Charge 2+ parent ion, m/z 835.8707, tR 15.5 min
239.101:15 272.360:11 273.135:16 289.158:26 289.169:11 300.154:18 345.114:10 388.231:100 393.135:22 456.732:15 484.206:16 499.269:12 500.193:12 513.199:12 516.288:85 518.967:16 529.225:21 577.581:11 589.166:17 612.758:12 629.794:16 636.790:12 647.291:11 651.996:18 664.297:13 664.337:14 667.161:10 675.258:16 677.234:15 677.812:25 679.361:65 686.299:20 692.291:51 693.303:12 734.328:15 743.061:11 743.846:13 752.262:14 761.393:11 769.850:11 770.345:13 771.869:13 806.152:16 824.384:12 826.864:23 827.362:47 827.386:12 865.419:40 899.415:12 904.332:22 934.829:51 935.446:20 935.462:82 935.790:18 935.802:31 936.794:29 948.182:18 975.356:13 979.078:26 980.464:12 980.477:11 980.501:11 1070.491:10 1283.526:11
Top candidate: GEIDNYNDAYQVRN
Confidence: 99%
Competing matches: -
Modified residues: none
Elemental formula: C70H103N21O27
Calculated monoisotopic mass: 1669.7332 Da
Precursor mass error: -3.8 ppm
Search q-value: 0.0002
Neutral mass: 1669.727 Da
Assignments: 289.158 y2; 388.231 y3; 516.288 y4; 679.361 y5; 865.419 y7; 686.299 y11 2+; 300.154 b3; 529.225 b5; 692.291 b6; 1283.526 b11; 769.850 b13 2+; 499.269 y4-NH3; 734.328 y12-NH3 2+; 675.258 b6-NH3; 904.332 b8-NH3; 975.356 b9-NH3; 664.297 a6; 826.864 prec-H2O 2+; 827.362 prec-NH3 2+; 770.345 b13 2+ isotope

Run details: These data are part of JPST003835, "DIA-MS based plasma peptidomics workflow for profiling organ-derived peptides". The sample originates from Mus musculus. Undigested sample; no protease applied. For these measurements the instrument was timsTOF HT.